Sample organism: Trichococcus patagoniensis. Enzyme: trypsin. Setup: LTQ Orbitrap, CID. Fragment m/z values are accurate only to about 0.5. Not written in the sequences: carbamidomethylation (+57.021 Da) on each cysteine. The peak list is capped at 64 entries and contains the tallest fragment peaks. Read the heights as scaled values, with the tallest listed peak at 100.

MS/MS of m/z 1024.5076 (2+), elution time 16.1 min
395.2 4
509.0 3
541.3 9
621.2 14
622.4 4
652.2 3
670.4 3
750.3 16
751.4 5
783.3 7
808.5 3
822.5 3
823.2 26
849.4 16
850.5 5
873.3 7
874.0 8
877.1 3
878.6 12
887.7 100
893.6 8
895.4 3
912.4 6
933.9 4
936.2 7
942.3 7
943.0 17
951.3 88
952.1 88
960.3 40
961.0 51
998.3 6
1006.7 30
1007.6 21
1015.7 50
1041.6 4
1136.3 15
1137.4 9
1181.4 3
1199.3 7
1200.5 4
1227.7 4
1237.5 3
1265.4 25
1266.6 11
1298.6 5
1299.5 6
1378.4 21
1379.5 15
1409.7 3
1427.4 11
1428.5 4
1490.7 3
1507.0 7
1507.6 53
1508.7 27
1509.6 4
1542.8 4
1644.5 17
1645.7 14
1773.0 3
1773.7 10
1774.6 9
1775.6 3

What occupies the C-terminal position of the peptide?
K, lysine.

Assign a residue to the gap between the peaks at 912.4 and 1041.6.
The match is glutamate (E): gap 129.2, residue mass 129.0.

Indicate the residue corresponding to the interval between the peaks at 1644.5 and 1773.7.
Difference 129.2, in line with glutamate (E) (residue mass 129.0).

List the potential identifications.
YVSRDEVSAEELEHEKK
P(correct): 99%

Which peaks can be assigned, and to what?
- y4, 541.3
- b5, 621.2
- b5 13C, 622.4
- y5-H2O, 652.2
- y5, 670.4
- b6, 750.3
- b6 13C, 751.4
- y6, 783.3
- b14++, 823.2
- b7, 849.4
- b7 13C, 850.5
- b15++, 887.7
- y15++, 893.6
- y7-NH3, 895.4
- y7, 912.4
- b8, 936.2
- y16++, 943.0
- b16++, 951.3
- precursor-H2O++, 1015.7
- y8, 1041.6
- b10, 1136.3
- b10 13C, 1137.4
- y10-H2O, 1181.4
- y10, 1199.3
- y10 13C, 1200.5
- a11, 1237.5
- b11, 1265.4
- b11 13C, 1266.6
- y11, 1298.6
- b12, 1378.4
- b12 13C, 1379.5
- y12-H2O, 1409.7
- y12, 1427.4
- y12 13C, 1428.5
- b13-NH3, 1490.7
- b13, 1507.6
- b13 13C, 1508.7
- y13, 1542.8
- b14, 1644.5
- b14 13C, 1645.7
- b15, 1773.7
- b15 13C, 1774.6

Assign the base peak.
m/z: 887.7 | Ion: b15++ | Description: the first 15 residues (YVSRDEVSAEELEHE), charge 2+

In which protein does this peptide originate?
Elongation factor Ts (tsf, A0A2T5IK99), residues 191 to 207.

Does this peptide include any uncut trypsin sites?
The enzyme failed to cut after R4 and K16, giving a count of 2.